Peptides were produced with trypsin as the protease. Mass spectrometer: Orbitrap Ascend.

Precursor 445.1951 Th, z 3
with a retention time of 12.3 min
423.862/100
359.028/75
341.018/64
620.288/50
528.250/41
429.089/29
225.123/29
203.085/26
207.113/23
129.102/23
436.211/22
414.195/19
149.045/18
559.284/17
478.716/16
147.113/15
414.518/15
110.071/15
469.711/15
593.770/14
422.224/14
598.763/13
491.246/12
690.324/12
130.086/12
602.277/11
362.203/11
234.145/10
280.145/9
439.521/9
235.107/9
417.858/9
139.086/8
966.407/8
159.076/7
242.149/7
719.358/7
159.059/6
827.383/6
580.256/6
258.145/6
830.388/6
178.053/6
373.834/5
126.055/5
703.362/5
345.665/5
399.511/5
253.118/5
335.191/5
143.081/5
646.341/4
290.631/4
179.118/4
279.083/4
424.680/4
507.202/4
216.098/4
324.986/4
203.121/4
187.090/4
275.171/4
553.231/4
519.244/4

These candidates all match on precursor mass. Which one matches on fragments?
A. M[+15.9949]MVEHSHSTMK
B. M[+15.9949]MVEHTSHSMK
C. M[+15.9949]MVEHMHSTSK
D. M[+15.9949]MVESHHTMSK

C, M[+15.9949]MVEHMHSTSK. Ion matches (b and y): 10 for A, 10 for B, 14 for C and 9 for D.

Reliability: very likely
Identified fragments: 423.862 [prec-CH4SO+++], 528.250 [y9++], 129.102 [y1-H2O], 414.195 [y7++], 559.284 [y5], 478.716 [y8++], 147.113 [y1], 110.071 [Imm-H], 469.711 [y8-H2O++], 593.770 [y10++], 422.224 [y4], 690.324 [y6], 130.086 [y1-NH3], 234.145 [y2], 280.145 [y5++], 439.521 [prec-NH3+++], 827.383 [y7], 580.256 [b5-CH4SO], 345.665 [y6++], 335.191 [y3], 279.083 [b2], 519.244 [y9-H2O++]